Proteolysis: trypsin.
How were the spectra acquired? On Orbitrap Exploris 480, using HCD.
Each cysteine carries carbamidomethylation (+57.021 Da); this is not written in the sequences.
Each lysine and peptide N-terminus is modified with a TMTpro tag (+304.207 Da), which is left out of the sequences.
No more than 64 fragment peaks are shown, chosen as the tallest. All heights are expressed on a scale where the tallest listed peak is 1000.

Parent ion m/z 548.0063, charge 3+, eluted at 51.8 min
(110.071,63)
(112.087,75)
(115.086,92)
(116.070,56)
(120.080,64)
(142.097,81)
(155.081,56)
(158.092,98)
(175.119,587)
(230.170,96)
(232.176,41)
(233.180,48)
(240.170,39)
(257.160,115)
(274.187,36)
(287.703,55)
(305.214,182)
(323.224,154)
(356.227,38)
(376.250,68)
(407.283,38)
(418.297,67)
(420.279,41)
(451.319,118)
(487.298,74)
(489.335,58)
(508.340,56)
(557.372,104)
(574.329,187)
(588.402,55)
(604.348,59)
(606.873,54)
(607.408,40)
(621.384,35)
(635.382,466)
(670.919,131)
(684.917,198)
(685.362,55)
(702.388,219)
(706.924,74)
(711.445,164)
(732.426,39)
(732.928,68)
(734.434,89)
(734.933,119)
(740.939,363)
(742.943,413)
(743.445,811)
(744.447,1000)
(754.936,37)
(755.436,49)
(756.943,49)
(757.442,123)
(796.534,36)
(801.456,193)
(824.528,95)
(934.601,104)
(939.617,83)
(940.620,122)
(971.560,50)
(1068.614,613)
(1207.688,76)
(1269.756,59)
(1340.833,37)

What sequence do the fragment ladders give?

Taking the precursor at m/z 548.0063 with its charge of 3+, we get a neutral mass of 1640.997 Da.

The y ladder begins at 19.018 (water plus a proton) and is read from the C-terminus:
y1 175.119: +156.101 = R
y2 274.187: +99.068 = V
y? 487.298: +213.111 = a mass that would fit G + R, or N + V
y? 574.329: +87.031 = S
y? 702.388: +128.059 = Q
y? 801.456: +99.068 = V
y? 971.560: +170.104 = a mass that would fit A + V, or G + L/I
y? 1068.614: +97.054 = P
Gap between the last y ion and the whole peptide (MH+): 573.39 = a mass that would fit L/I + R, after taking off the terminal +304.21

b series | from N-terminus | start H+ (1.007):
b1 418.297: +417.290 = L/I with the terminal +304.21
b? 940.620: +522.323 = a gap of unknown composition
b? 1269.756: +329.136 = a gap of unknown composition
From the end of the b ladder to the whole peptide (MH+, less water): 354.24 = a gap of unknown composition

Between the cleavages of b 418.297 and y 1068.614, by the precursor mass: 156.10 = R
Between the cleavages of b 1269.756 and y 487.298, by the precursor mass: 114.04 = possibly N, or G + G
Between the cleavages of b 1269.756 and y 274.187, by the precursor mass: 99.07 = V

Result: LRP[gap 170.104]VQS[gap 114.04]VVR, incomplete where a mass is shown. L is written for L/I.

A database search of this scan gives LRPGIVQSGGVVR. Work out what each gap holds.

Gap 170.104 -> GI (170.106)
Gap 114.04 -> GG (114.043)
Whole peptide: calculated 1641.001 Da, measured 1640.997.

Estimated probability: 99%
Fragment annotation:
* 175.119 = y1
* 274.187 = y2
* 487.298 = y5
* 574.329 = y6
* 702.388 = y7
* 801.456 = y8
* 971.560 = y10
* 1068.614 = y11
* 418.297 = b1
* 287.703 = b2++
* 940.620 = b6
* 606.873 = b9++
* 1269.756 = b10
* 635.382 = b10++
* 684.917 = b11++
* 158.092 = y1-NH3
* 257.160 = y2-NH3
* 356.227 = y3-NH3
* 685.362 = y7-NH3
* 1207.688 = y12-NH3
* 604.348 = y12-NH3++
* 557.372 = b2-NH3
* 711.445 = b4-NH3
* 824.528 = b5-NH3
* 155.081 = int PG
* 112.087 = imm R-NH3
* 305.214 = whole tag